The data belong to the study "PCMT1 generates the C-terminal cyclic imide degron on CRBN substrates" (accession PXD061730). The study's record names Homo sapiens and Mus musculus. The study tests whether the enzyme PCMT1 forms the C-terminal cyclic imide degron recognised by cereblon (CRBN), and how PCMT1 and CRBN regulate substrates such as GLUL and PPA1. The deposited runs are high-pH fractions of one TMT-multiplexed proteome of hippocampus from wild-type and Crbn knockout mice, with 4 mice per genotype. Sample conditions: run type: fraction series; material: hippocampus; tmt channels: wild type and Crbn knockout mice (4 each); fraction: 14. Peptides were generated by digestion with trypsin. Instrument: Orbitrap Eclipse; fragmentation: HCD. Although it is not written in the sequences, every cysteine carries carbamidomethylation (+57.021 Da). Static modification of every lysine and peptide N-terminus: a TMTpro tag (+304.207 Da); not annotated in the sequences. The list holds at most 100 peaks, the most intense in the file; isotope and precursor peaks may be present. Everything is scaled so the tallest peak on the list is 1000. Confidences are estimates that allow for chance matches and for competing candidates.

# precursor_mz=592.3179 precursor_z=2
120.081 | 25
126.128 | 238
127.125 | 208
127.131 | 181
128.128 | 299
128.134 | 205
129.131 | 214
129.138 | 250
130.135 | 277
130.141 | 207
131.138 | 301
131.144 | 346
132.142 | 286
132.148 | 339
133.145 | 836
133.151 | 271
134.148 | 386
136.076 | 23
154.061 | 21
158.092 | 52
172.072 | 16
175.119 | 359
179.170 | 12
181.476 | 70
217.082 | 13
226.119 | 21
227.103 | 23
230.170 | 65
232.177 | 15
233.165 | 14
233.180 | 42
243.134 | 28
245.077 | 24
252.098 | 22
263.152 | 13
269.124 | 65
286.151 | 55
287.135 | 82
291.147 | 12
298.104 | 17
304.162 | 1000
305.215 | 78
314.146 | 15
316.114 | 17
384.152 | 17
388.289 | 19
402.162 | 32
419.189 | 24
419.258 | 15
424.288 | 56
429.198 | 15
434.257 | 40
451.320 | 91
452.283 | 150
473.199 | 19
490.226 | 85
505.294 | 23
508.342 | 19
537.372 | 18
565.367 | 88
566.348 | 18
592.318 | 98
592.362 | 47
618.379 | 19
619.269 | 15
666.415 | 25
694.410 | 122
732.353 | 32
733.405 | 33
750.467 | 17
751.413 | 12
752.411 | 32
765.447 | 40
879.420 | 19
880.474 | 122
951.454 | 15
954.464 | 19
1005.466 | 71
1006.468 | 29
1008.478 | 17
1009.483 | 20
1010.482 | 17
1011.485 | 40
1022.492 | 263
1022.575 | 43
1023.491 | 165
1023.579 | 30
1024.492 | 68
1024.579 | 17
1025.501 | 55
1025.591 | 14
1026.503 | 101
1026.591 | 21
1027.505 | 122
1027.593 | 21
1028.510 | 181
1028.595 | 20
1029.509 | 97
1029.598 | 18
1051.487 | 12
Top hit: FLEADER
Confidence: 0.99
PTMs: only the fixed ones | Molecular formula: C46[13C]7H83N11[15N]2O17 | Monoisotopic mass: 1182.6205 Da | Bonds covered: 6 of 6 | Neutral mass: 1182.621 Da | Order not fixed by the main ion series: none
Labelled peaks: 175.119 (y1) | 304.162 (y2) | 419.189 (y3) | 490.226 (y4) | 619.269 (y5) | 732.353 (y6) | 452.283 (b1) | 565.367 (b2) | 694.410 (b3) | 765.447 (b4) | 880.474 (b5) | 158.092 (y1-NH3) | 286.151 (y2-H2O) | 287.135 (y2-NH3) | 402.162 (y3-NH3) | 473.199 (y4-NH3) | 424.288 (a1) | 537.372 (a2) | 666.415 (a3) | 592.318 (prec^2+) | 217.082 (internal-DE-CO) | 243.134 (internal-LE) | 245.077 (internal-DE) | 298.104 (internal-EAD-H2O) | 316.114 (internal-EAD) | 429.198 (internal-LEAD) | 120.081 (immonium F) | 305.215 (whole tag) | 126.128 (reporter ion) | 127.125 (reporter ion) | 127.131 (reporter ion) | 128.128 (reporter ion) | 128.134 (reporter ion) | 129.131 (reporter ion) | 129.138 (reporter ion) | 130.135 (reporter ion) | 130.141 (reporter ion) | 131.138 (reporter ion) | 131.144 (reporter ion) | 132.142 (reporter ion) | 132.148 (reporter ion) | 133.145 (reporter ion) | 133.151 (reporter ion) | 134.148 (reporter ion)